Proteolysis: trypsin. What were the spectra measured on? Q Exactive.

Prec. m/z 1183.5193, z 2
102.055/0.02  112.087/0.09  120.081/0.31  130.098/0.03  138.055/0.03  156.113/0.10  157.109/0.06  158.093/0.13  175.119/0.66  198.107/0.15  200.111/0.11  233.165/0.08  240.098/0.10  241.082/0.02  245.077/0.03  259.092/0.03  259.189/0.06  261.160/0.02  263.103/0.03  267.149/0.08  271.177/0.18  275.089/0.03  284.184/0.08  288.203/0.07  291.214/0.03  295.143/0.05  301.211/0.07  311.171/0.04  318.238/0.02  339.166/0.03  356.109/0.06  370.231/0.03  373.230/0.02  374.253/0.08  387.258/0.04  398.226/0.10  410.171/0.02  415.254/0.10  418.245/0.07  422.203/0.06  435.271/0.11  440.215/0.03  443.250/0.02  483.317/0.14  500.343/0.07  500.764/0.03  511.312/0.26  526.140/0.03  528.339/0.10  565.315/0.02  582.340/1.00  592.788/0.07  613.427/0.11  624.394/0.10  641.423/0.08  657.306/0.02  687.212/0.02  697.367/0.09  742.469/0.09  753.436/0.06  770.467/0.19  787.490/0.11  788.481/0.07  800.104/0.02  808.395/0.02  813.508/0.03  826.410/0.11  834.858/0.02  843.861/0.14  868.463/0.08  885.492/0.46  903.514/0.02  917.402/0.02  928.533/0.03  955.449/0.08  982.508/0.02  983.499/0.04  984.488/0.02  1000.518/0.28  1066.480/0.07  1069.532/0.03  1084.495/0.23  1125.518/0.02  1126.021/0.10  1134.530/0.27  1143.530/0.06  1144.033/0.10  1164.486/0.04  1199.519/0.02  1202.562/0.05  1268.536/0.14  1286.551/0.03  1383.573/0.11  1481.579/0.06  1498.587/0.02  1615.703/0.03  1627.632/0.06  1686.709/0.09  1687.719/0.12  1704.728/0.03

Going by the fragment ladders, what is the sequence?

The precursor has m/z 1183.5193 and charge 2+, which gives a neutral mass of 2365.024 Da.

Reading from the C-terminal end, the y series starts at water plus a proton (19.018):
y1 175.119: +156.101 = R
y2 288.203: +113.084 = L/I
y3 435.271: +147.068 = F
y4 582.340: +147.069 = F
y5 697.367: +115.027 = D
y6 826.410: +129.043 = E
y7 955.449: +129.039 = E
y8 1084.495: +129.046 = E
y9 1199.519: +115.024 = D
Difference between MH+ and the last y ion: 1166.51 = a gap that this step does not resolve

b series from the N-terminal end, starting value H+ (1.007):
b1 301.211: +300.204 = R with the terminal +144.10
b2 415.254: +114.043 = N
b3 528.339: +113.085 = L/I
b4 641.423: +113.084 = L/I
b5 770.467: +129.044 = E
b6 885.492: +115.025 = D
b7 1000.518: +115.026 = D

Given the precursor mass, the b ion at 1000.518 and the y ion at 1199.519 break bonds that are 167.00 apart: S(+79.97)

The sequence assigned to this spectrum is (+144.10)-RNLLEDDS(+79.97)DEEEDFFLR, and its computed mass is 2365.023 Da. The ladders do not distinguish L from I.

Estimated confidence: 0.99
Peak annotations: 102.055 = imm(E), 112.087 = imm(R-NH3), 120.081 = imm(F), 157.109 = y1-H2O, 158.093 = y1-NH3, 175.119 = y1, 233.165 = internal FL-CO, 241.082 = internal EE-H2O, 245.077 = internal ED, 259.092 = internal EE, 261.160 = internal FL, 263.103 = internal DF, 267.149 = internal FF-CO, 271.177 = y2-NH3, 288.203 = y2, 295.143 = internal FF, 301.211 = b1, 387.258 = a2, 398.226 = b2-NH3, 410.171 = internal DFF, 415.254 = b2, 418.245 = y3-NH3, 435.271 = y3, 500.343 = a3, 511.312 = b3-NH3, 528.339 = b3, 565.315 = y4-NH3, 582.340 = y4, 592.788 = b9-H3PO4^2, 613.427 = a4, 624.394 = b4-NH3, 641.423 = b4, 657.306 = b10-H3PO4^2, 697.367 = y5, 742.469 = a5, 753.436 = b5-NH3, 770.467 = b5, 808.395 = y6-H2O, 826.410 = y6, 843.861 = b13-H3PO4^2, 868.463 = b6-NH3, 885.492 = b6, 917.402 = b14-H3PO4^2, 955.449 = y7, 982.508 = b7-H2O, 983.499 = b7-NH3, 1000.518 = b7, 1066.480 = y8-H2O, 1069.532 = b8-H3PO4, 1084.495 = y8, 1134.530 = parent-H3PO4^2, 1199.519 = y9, 1268.536 = y10-H3PO4, 1383.573 = y11-H3PO4, 1498.587 = y12-H3PO4, 1627.632 = y13-H3PO4, 1686.709 = b13-H3PO4, 1687.719 = b13-H3PO4 M+1